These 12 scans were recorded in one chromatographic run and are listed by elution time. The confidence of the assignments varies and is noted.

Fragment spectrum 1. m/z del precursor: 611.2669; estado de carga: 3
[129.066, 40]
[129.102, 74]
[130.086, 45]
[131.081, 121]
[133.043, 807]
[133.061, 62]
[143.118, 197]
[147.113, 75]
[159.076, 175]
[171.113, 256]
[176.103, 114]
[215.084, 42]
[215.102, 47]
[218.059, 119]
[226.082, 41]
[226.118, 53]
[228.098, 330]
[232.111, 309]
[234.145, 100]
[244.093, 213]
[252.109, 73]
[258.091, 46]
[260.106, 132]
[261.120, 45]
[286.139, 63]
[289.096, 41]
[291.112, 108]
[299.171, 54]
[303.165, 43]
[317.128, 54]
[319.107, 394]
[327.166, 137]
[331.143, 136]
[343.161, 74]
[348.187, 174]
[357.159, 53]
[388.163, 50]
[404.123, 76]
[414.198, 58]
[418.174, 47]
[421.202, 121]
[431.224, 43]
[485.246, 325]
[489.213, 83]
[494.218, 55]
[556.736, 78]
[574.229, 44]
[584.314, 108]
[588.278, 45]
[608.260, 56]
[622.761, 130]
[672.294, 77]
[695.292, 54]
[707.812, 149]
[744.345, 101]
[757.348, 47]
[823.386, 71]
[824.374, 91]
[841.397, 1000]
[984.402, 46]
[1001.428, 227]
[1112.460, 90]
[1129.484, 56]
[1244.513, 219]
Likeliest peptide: TGC[Carbamidomethyl]VAVDQC[Carbamidomethyl]PC[Carbamidomethyl]VHNSK
ID confidence: 99%
Other contenders: none
Chemical formula: C72H118N24O26S3; Calculated mass: 1830.7811 Da; Error: -1.2 ppm
Assigned peaks: y7 at 841.397; immonium C(cam) at 133.043; b3 at 319.107; y4 at 485.246; internal-C[Carbamidomethyl]V-CO at 232.111; internal-VA at 171.113; y8 at 1001.428; y10 at 1244.513; internal-DQ at 244.093; internal-VA-CO at 143.118; b2 at 159.076; y3 at 348.187; y12++ at 707.812; internal-C[Carbamidomethyl]VA at 331.143; internal-C[Carbamidomethyl]V at 260.106; y10++ at 622.761; a2 at 131.081; y7++ at 421.202; internal-GC[Carbamidomethyl] at 218.059; y5 at 584.314; a3 at 291.112; y6 at 744.345; y2 at 234.145; y7-NH3 at 824.374; y9-NH3 at 1112.460; b5 at 489.213; y9-NH3++ at 556.736; y11++ at 672.294; internal-DQC[Carbamidomethyl] at 404.123; y1 at 147.113; internal-VDQ at 343.161; y1-H2O at 129.102; internal-HN at 252.109; y7-H2O at 823.386; internal-AVD at 286.139; internal-AVDQ at 414.198; y9 at 1129.484; internal-PC[Carbamidomethyl]VHN at 608.260; internal-PC[Carbamidomethyl]VH at 494.218; internal-GC[Carbamidomethyl]V at 317.128; internal-PC[Carbamidomethyl]VHNS at 695.292; internal-PC[Carbamidomethyl]V at 357.159; internal-GC[Carbamidomethyl]VA at 388.163; internal-VD at 215.102; y13++ at 757.348; b4 at 418.174; y8-NH3 at 984.402; internal-C[Carbamidomethyl]P at 258.091; y1-NH3 at 130.086; b6 at 588.278; internal-QC[Carbamidomethyl] at 289.096

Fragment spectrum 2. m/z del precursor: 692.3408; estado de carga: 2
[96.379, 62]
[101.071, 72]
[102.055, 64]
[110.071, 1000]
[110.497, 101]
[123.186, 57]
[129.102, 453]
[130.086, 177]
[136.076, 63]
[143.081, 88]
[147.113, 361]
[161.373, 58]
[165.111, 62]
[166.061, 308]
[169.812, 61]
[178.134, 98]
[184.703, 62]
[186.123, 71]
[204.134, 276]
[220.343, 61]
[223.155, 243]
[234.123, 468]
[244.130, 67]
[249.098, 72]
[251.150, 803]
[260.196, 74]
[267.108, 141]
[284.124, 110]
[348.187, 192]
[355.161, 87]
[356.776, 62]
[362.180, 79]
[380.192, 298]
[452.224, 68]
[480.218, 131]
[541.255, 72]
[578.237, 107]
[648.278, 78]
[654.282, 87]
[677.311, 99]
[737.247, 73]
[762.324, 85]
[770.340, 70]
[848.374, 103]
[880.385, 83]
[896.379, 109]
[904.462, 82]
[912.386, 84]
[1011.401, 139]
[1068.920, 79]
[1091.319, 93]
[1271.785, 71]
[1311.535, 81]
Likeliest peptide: AAAEHASEEDILK
ID confidence: 99%
Other contenders: none
Chemical formula: C58H94N16O23; Calculated mass: 1382.6678 Da; Error: -0.5 ppm
Assigned peaks: immonium H at 110.071; y1-H2O at 129.102; y1 at 147.113; y1-NH3 at 130.086; b10 at 1011.401; b5 at 480.218; b9 at 896.379; b2 at 143.081; y8 at 904.462; y2 at 260.196; a3 at 186.123; a5 at 452.224; immonium E at 102.055
Probably co-isolated: LHETAAMAAQHSM[Oxidation]VDDGSGK, charge 3, m/z 691.31; its peaks: y2 at 204.134; b2 at 251.150; y4 at 348.187; b3 at 380.192; y6 at 578.237; y7 at 677.311

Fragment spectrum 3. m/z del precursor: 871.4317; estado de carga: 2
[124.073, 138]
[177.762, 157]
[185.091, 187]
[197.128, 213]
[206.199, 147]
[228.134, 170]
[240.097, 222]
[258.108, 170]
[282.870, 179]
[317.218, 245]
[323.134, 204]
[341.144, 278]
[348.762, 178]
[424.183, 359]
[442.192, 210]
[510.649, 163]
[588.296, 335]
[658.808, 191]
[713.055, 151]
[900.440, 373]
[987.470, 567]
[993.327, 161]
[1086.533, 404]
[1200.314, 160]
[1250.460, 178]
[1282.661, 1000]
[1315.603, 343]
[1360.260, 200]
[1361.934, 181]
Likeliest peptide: EQTTPVVSPSQGSPEAK
ID confidence: 90%
Other contenders: none
Chemical formula: C73H120N20O29; Calculated mass: 1740.8530 Da; Error: -2.4 ppm
Assigned peaks: y13 at 1282.661; y10 at 987.470; y11 at 1086.533; y9 at 900.440; y6 at 588.296; b3-H2O at 341.144; b2-H2O at 240.097; internal-PV at 197.128; b4-H2O at 442.192; internal-SP at 185.091; b2 at 258.108

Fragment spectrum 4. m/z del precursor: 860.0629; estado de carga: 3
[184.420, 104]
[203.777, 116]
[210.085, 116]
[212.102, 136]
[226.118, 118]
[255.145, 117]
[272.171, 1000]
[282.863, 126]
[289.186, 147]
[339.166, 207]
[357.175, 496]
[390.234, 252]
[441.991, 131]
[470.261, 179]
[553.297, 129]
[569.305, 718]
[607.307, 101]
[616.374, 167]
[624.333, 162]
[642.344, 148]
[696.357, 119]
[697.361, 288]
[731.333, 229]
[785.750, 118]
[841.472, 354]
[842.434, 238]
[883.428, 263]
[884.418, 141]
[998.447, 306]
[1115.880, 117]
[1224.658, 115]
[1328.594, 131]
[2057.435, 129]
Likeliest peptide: ASAASPSSGPAPAGAASNQDADQPAEPR
ID confidence: 60%
Other contenders: none
Assigned peaks: y2 at 272.171; y5 at 569.305; y9 at 998.447; y6 at 697.361; y8 at 883.428; b11 at 884.418; b3-H2O at 212.102; internal-QP at 226.118; y2-NH3 at 255.145

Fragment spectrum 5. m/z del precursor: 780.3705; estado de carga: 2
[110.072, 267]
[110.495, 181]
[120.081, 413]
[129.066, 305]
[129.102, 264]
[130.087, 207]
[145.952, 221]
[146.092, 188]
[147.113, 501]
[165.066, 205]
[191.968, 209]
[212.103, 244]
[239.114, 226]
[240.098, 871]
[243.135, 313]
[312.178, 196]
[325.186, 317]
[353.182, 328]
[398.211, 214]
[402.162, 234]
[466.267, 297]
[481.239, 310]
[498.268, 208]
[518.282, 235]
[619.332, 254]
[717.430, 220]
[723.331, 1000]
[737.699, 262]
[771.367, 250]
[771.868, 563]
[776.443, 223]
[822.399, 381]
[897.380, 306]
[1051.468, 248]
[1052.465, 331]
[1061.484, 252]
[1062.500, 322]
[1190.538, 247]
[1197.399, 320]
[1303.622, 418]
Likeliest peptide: QQLESSMHTELEK
ID confidence: 99%
Other contenders: none
Chemical formula: C64H106N18O25S; Calculated mass: 1558.7297 Da; Error: -2.1 ppm
Assigned peaks: b2-NH3 at 240.098; y1 at 147.113; y11 at 1303.622; b3-NH3 at 353.182; b4-H2O at 481.239; immonium H at 110.072; y1-H2O at 129.102; y5 at 619.332; precursor-H2O++ at 771.367; y10 at 1190.538; y4 at 518.282; b2-H2O at 239.114; y1-NH3 at 130.087

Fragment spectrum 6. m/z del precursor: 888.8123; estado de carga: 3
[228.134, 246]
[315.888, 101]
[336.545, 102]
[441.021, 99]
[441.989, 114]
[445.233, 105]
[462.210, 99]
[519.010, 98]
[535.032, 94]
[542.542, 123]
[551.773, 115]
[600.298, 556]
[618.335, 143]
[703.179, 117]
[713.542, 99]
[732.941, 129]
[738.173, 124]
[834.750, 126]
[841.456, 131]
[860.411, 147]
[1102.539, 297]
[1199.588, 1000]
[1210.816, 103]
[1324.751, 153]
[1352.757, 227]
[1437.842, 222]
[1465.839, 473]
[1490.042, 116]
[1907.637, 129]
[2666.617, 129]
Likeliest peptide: LNVGSDVRPTLTVLPPSSEELQQGK
ID confidence: 60%
Other contenders: none
Assigned peaks: y11 at 1199.588; y11++ at 600.298; b14 at 1465.839; y10 at 1102.539; b2 at 228.134; b13 at 1352.757; a14 at 1437.842; b12-H2O++ at 618.335; b8 at 841.456; y10++ at 551.773

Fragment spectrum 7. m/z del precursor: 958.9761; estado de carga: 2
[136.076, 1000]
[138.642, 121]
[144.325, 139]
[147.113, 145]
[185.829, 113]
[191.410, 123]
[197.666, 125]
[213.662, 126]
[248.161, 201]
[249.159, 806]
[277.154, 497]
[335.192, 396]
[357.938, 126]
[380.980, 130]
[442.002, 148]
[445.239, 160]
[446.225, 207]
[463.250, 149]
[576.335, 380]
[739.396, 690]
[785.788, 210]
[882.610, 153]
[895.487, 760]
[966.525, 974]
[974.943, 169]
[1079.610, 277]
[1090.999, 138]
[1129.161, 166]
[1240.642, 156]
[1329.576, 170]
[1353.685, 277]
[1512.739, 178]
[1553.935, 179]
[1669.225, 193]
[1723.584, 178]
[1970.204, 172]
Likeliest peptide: YLEGTNC[Carbamidomethyl]IAGVYLQSTK
ID confidence: 99%
Other contenders: none
Chemical formula: C84H133N21O28S; Calculated mass: 1915.9350 Da; Error: +1.4 ppm
Assigned peaks: immonium Y at 136.076; y9 at 966.525; a2 at 249.159; y8 at 895.487; y6 at 739.396; b2 at 277.154; y3 at 335.192; y5 at 576.335; y10 at 1079.610; y12 at 1353.685; y4-NH3 at 446.225; y2 at 248.161; y4-H2O at 445.239; y4 at 463.250; y1 at 147.113

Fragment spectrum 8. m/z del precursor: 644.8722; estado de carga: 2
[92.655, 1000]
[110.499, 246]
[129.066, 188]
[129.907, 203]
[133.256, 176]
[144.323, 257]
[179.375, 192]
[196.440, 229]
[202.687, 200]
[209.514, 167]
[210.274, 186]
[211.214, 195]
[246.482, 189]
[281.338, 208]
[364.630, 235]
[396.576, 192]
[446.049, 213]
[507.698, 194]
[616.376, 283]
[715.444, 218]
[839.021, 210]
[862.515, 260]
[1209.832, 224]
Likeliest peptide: QQGIFVIGIGTR
ID confidence: 90%
Other contenders: none
Chemical formula: C58H97N17O16; Calculated mass: 1287.7299 Da; Error: -0.1 ppm
Assigned peaks: y6 at 616.376; y8 at 862.515; y7 at 715.444

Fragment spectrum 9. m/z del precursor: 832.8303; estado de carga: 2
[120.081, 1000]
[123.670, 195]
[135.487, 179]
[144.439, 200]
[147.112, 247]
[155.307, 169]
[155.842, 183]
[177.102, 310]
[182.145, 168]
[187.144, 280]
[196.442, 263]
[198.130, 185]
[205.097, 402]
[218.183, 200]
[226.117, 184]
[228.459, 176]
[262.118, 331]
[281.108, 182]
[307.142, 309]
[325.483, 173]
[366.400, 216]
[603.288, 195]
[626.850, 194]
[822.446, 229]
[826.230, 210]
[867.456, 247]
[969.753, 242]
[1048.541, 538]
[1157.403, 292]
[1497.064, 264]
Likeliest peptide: GFGFVDFDNEDDC[Carbamidomethyl]K
ID confidence: 90%
Other contenders: none
Chemical formula: C72H97N17O27S; Calculated mass: 1663.6461 Da; Error: -0.0 ppm
Assigned peaks: immonium F at 120.081; b2 at 205.097; b3 at 262.118; a2 at 177.102; y2 at 307.142; y9 at 1157.403; y1 at 147.112

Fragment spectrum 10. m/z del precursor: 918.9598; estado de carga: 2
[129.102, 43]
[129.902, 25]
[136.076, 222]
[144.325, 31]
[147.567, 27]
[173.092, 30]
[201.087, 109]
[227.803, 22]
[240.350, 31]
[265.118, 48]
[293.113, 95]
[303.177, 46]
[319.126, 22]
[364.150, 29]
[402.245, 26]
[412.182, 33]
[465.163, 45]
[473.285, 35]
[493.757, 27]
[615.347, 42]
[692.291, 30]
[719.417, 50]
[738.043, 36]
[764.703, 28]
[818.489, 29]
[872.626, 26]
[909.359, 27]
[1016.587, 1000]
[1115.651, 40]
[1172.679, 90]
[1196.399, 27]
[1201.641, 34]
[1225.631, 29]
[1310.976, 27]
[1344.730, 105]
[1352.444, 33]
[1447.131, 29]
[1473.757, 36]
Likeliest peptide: AEYEGDGVPTVFVAVAGR
ID confidence: 99%
Other contenders: none
Chemical formula: C82H125N21O27; Calculated mass: 1835.9054 Da; Error: -0.2 ppm
Assigned peaks: y10 at 1016.587; immonium Y at 136.076; b2 at 201.087; y14 at 1344.730; internal-EY at 293.113; y12 at 1172.679; y7 at 719.417; internal-EY-CO at 265.118; y3 at 303.177; internal-YEGD at 465.163; internal-PTVFVA at 615.347; y11 at 1115.651; y15 at 1473.757; y5 at 473.285; a2 at 173.092; y8 at 818.489; b3 at 364.150; y4 at 402.245

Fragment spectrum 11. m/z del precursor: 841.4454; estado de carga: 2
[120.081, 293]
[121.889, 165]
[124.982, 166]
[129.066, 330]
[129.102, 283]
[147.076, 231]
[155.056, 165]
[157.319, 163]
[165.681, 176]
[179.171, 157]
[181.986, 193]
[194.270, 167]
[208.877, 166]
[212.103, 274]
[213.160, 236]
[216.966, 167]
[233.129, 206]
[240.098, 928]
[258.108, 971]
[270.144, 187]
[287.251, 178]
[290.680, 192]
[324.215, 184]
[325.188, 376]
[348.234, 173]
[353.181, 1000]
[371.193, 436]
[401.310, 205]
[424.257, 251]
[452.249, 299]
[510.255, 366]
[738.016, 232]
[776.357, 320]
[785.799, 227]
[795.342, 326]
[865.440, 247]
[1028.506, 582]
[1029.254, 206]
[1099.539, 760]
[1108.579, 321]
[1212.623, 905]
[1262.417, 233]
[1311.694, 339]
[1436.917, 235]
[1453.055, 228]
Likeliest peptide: EQLVIAYNQLFESK
ID confidence: 99%
Other contenders: none
Chemical formula: C77H120N18O24; Calculated mass: 1680.8723 Da; Error: +2.4 ppm
Assigned peaks: b3-H2O at 353.181; b2 at 258.108; b2-H2O at 240.098; y10 at 1212.623; y9 at 1099.539; y8 at 1028.506; b3 at 371.193; y4 at 510.255; y11 at 1311.694; b4-H2O at 452.249; immonium F at 120.081; y1-H2O at 129.102; y7 at 865.440; internal-LV at 213.160

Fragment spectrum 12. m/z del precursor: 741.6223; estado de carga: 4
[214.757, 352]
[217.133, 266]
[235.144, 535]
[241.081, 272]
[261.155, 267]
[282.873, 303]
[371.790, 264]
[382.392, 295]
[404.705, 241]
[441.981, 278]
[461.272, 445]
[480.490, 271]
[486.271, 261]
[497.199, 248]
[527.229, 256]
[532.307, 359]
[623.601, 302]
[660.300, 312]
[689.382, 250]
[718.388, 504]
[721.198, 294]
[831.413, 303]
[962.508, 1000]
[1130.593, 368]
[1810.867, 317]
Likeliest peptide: YVASLLGGAVTEVEEGEEPAPFWASLGGK
ID confidence: 60%
Other contenders: none
Assigned peaks: y9 at 962.508; a2 at 235.144; y7 at 718.388; y5 at 461.272; y11 at 1130.593; y6 at 532.307; y3 at 261.155

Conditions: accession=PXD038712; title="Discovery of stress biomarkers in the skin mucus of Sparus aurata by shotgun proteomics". The sample derives from Sparus aurata. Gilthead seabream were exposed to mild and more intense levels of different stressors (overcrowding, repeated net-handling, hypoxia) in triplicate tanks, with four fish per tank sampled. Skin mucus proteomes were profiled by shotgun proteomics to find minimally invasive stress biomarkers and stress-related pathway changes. Experimental condition: material: skin mucus; treatment: hypoxia. Digestion: trypsin. The instrument used was Q Exactive.